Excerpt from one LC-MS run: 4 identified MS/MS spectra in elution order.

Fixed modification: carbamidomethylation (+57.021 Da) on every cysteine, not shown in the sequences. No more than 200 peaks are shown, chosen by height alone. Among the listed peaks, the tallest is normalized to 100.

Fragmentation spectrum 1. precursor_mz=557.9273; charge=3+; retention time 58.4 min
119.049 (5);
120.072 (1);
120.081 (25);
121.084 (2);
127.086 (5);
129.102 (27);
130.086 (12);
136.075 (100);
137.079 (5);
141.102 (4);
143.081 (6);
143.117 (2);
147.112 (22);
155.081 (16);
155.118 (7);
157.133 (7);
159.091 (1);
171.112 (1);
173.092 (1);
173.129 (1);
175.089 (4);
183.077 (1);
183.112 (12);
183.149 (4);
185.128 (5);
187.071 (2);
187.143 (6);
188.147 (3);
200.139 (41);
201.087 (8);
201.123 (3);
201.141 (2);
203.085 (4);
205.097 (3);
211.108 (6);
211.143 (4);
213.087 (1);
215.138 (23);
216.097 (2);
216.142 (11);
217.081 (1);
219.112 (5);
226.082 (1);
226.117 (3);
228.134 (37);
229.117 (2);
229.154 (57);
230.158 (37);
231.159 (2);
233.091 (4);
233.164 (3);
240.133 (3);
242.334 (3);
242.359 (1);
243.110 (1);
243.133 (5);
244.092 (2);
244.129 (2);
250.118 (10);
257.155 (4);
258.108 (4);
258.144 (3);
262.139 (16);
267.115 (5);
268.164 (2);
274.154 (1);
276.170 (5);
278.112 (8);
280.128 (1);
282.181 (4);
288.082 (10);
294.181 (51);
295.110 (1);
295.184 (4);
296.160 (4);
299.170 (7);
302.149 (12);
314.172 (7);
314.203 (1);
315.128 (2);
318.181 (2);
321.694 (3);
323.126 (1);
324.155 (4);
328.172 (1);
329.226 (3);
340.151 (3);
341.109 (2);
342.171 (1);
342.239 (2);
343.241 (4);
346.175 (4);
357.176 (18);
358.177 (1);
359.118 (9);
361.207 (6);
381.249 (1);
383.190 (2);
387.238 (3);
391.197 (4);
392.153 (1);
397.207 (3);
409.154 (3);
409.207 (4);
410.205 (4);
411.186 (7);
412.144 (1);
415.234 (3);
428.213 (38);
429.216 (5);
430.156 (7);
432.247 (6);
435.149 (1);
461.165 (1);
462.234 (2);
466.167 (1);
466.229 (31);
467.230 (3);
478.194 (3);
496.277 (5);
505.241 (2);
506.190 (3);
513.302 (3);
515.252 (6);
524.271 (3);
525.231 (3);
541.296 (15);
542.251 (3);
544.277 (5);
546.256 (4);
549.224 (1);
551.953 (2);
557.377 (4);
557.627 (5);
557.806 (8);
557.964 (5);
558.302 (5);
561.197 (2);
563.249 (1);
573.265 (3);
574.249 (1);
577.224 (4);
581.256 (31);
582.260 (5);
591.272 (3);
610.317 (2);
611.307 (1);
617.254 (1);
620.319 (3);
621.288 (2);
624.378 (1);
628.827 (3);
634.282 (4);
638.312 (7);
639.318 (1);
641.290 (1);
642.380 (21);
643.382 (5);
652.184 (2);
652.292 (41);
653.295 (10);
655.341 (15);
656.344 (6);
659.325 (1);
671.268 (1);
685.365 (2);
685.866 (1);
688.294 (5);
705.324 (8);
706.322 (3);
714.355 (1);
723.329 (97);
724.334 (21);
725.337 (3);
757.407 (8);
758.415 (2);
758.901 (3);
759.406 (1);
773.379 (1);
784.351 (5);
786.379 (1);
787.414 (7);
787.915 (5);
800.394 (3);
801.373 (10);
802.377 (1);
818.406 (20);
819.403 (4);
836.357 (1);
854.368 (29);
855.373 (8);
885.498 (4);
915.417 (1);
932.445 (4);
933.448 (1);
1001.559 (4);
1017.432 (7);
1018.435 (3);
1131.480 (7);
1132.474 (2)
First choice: NLEAINYMAADGDFK [near certain]
Fragment annotation:
mz,ion
136.08,immonium Y
723.33,y7
294.18,y2
652.29,y6
200.14,a2
428.21,b4
228.13,b2
581.26,y5
466.23,y4
854.37,y8
129.10,y1-H2O
120.08,immonium F
215.14,internal LE-CO
147.11,y1
724.33,y7 iso1
818.41,b7
357.18,b3
541.30,b5
655.34,b6
130.09,y1-NH3
801.37,b7-NH3
653.30,y6 iso1
288.08,internal DGD
250.12,internal NY-CO
359.12,internal ADGD
855.37,y8 iso1
201.09,internal EA
705.32,y7-H2O
278.11,internal NY
1017.43,y9
157.13,internal AI-CO
638.31,b6-NH3
314.17,internal LEA
1131.48,y10
411.19,b4-NH3
299.17,internal AIN
211.11,b2-NH3
143.08,internal AA
656.34,b6 iso1
429.22,b4 iso1
243.13,internal LE
137.08,immonium Y iso1
582.26,y5 iso1
276.17,y2-H2O
185.13,internal AI
267.12,internal YM-CO
296.16,internal LEA-H2O
391.20,y3-H2O
409.21,y3
819.40,b7 iso1
258.11,internal AAD
203.09,internal MA
410.21,b4-H2O
175.09,internal MA-CO
634.28,y6-H2O
295.18,y2 iso1
513.30,a5
467.23,y4 iso1
524.27,b5-NH3
800.39,b7-H2O
409.15,internal NYM
340.15,b3-NH3
706.32,y7-H2O iso1
1018.44,y9 iso1
725.34,y7 iso2
201.14,a2 iso1
462.23,internal AINY
315.13,internal AADG
244.09,internal ADG
1132.47,y10 iso1
187.07,internal AD
121.08,immonium F iso1
173.09,internal EA-CO
183.08,internal EA-H2O
358.18,b3 iso1
563.25,y5-H2O
836.36,y8-H2O
802.38,b7-NH3 iso1
435.15,internal DGDF
639.32,b6-NH3 iso1
295.11,internal YM

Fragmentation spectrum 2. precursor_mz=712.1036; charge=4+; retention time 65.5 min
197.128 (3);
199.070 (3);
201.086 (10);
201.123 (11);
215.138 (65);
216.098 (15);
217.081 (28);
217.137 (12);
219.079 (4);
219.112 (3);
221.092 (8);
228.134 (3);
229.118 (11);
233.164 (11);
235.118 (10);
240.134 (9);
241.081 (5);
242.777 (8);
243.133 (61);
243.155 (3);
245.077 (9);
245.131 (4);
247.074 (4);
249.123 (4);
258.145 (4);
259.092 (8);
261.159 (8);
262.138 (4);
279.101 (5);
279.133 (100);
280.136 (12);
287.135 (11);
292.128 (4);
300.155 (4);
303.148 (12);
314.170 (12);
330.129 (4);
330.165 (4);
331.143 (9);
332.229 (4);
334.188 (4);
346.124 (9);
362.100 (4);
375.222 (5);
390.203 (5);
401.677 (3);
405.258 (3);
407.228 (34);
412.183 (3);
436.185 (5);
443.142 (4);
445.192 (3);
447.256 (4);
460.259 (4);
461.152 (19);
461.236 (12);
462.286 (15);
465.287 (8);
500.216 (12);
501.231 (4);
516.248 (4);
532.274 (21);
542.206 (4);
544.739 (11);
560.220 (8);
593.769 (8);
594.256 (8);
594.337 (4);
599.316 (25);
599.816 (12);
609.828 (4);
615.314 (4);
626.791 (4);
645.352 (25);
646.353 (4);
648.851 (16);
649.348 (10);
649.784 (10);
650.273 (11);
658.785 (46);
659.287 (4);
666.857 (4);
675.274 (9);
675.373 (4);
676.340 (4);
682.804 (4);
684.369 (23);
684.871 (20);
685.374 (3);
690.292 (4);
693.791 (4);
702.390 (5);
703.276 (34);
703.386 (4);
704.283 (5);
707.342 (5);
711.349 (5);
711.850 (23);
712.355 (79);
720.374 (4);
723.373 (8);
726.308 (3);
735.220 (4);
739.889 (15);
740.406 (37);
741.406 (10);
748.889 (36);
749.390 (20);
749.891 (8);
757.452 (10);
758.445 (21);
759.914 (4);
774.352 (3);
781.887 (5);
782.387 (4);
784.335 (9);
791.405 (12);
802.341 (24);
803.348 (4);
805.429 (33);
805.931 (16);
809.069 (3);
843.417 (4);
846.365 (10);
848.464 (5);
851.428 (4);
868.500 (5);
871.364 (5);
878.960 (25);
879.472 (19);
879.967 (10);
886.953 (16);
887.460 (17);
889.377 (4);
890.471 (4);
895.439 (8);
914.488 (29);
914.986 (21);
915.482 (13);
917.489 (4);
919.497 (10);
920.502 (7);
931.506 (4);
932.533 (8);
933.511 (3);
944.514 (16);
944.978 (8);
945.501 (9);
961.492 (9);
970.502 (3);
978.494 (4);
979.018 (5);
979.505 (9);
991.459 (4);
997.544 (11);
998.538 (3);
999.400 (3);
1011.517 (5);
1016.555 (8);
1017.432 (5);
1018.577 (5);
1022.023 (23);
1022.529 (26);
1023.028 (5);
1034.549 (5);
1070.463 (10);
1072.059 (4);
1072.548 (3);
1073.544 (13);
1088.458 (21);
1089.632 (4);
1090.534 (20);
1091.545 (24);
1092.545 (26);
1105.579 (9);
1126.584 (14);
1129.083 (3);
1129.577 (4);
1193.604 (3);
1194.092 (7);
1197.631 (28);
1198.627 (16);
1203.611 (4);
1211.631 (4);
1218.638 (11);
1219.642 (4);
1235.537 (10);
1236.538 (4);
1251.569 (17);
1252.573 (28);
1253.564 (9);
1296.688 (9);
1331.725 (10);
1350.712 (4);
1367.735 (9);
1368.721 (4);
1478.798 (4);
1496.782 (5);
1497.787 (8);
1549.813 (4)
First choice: LESEEDVSQAFLEAVAEEKPHVKPY via the M+1 peak [very likely]
Fragment annotation:
mz,ion
279.13,y2
215.14,a2
243.13,b2
740.41,y6
748.89,y13^2
703.28,b6
407.23,y3
805.43,y14^2
914.49,y16^2
217.08,internal ES
1197.63,y10
1022.53,y18^2 iso1
599.32,y10^2
878.96,y15^2
802.34,b7
684.37,y12^2
1022.02,y18^2
711.85,precursor^4
914.99,y16^2 iso1
684.87,y12^2 iso1
749.39,y13^2 iso1
461.15,internal SEED
648.85,y11^2
805.93,y14^2 iso1
1198.63,y10 iso1
739.89,y13-H2O^2
216.10,internal SQ
1126.58,y9
915.48,y16^2 iso2
280.14,y2 iso1
461.24,internal AFLE
599.82,y10^2 iso1
314.17,internal LEA
287.14,internal SQA
997.54,y8
233.16,internal FL-CO
235.12,internal PH
201.09,internal EA
649.35,y11^2 iso1
1235.54,b11
741.41,y6 iso1
1070.46,b10-H2O
784.34,b7-H2O
1296.69,y11
346.12,internal ESE
240.13,internal EK-H2O
245.08,internal ED
1367.74,y12
1497.79,y13 iso1
259.09,internal EE
749.89,y13^2 iso2
261.16,internal FL
723.37,y6-NH3
871.36,b8-H2O
1496.78,y13
868.50,y7
1023.03,y18^2 iso2
1017.43,b9
707.34,precursor-H2O^4
390.20,y3-NH3
704.28,b6 iso1
241.08,internal EE-H2O
889.38,b8
300.16,internal EAV
1236.54,b11 iso1
1350.71,y12-NH3
334.19,internal PHV
258.15,internal EK
1129.58,y20^2 iso1
330.17,b3
803.35,b7 iso1
330.13,internal AEE
774.35,a7
199.07,internal ES-H2O
685.37,y12^2 iso2
219.11,internal AF
1193.60,y21^2
1129.08,y20^2

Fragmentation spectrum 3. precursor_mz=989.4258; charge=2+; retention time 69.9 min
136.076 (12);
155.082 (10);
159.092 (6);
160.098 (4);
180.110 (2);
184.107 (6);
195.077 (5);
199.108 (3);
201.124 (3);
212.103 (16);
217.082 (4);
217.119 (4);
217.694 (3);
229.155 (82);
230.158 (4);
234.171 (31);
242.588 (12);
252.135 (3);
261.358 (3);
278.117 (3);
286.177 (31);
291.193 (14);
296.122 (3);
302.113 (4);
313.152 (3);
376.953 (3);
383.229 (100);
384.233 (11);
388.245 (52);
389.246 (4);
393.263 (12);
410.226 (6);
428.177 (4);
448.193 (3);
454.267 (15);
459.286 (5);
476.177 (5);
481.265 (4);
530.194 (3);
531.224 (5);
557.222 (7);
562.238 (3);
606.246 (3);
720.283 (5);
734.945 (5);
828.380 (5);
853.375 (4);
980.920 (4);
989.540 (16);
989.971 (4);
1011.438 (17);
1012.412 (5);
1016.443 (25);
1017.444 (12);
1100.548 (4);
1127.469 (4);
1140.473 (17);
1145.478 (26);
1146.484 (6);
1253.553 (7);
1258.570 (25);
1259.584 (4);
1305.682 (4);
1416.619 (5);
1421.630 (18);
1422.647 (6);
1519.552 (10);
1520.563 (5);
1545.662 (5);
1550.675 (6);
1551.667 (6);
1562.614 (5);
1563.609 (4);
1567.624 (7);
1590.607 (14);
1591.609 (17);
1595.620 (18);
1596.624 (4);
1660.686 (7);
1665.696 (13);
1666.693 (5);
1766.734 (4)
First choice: NPTDEYLDAMMNEAPGPI [very likely]
Fragment annotation:
mz,ion
383.23,y4
229.16,y2
286.18,y3
1145.48,y11
1258.57,y12
1421.63,y13
1595.62,b14
212.10,b2
454.27,y5
1665.70,y15
136.08,immonium Y
384.23,y4 iso1
155.08,internal PG
557.22,b5
1551.67,y14 iso1
1146.48,y11 iso1
1550.68,y14
184.11,a2
720.28,b6
828.38,y8
1666.69,y15 iso1
195.08,b2-NH3
217.08,internal TD
230.16,y2 iso1
1596.62,b14 iso1
1766.73,y16
1127.47,y11-H2O
428.18,b4
1259.58,y12 iso1
980.92,precursor-NH3^2
313.15,b3
296.12,b3-NH3
252.14,internal PGP
199.11,internal PT

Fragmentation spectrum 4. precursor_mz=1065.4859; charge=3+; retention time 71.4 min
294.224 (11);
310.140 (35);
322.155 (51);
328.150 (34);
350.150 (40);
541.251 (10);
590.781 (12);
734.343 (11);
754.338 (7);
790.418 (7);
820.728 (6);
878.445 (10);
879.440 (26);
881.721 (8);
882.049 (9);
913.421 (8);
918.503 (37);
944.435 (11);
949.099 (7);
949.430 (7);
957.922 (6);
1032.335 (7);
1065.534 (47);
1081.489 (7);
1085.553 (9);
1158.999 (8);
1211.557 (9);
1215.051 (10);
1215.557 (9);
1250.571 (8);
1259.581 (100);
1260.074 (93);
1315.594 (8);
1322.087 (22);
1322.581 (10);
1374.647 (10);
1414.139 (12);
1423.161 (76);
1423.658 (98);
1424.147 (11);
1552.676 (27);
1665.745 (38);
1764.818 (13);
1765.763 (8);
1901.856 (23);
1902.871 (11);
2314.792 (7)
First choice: YWPTEPGEYAVHVICDDEDIRDSPFIA [very likely]
Fragment annotation:
mz,ion
1259.58,y22^2
1423.66,y25^2 iso1
1260.07,y22^2 iso1
1423.16,y25^2
322.16,a2
350.15,b2
1665.75,y14
918.50,y8
310.14,internal PTE-H2O
328.15,internal PTE
1552.68,y13
1901.86,y16
1322.09,b22-H2O^2
1764.82,y15
1414.14,b24-H2O^2
1902.87,y16 iso1
1322.58,b22-H2O^2 iso1
1374.65,y24^2
1315.59,y23-NH3^2
1250.57,y22-H2O^2

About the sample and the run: This sample is of Homo sapiens origin. Sample conditions: run type: fraction series; material: primary fibroblasts, quiescent; genotype: mixed 1:1: Atg5 knockout and wild type with vector; method: SILAC 13C6 Arg/Lys heavy (wild type) vs light (Atg5-/-), high-pH fractionation, Q Exactive; silac mix: heavy wild type plus vector, light Atg5-/-; fraction: fraction 3. The spectra were recorded with HCD fragmentation.